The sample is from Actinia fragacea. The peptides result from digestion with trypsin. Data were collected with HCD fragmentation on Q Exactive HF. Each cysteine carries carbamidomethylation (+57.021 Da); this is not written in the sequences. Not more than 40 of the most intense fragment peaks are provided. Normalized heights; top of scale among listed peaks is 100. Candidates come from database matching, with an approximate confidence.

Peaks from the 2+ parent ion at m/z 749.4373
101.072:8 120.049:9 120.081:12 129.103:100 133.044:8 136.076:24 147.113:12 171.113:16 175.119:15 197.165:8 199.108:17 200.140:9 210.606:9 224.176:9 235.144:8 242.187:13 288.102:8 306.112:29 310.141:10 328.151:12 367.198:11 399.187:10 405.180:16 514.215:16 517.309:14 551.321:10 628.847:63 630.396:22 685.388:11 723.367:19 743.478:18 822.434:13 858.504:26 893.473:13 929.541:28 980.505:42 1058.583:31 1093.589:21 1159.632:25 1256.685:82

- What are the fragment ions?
  171.113	internal-PT-CO
175.119	y1
199.108	internal-PT
224.176	b2-H2O
242.187	b2
310.141	internal-PTE-H2O
328.151	internal-PTE
399.187	internal-PTEA
514.215	internal-PTEAD
517.309	y5
551.321	b5-H2O
628.847	y12 2+
630.396	y6
685.388	y13 2+
743.478	y7
858.504	y8
929.541	y9
1058.583	y10
1159.632	y11
1256.685	y12

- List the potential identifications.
  KLPTEADILSLAAR, 0.99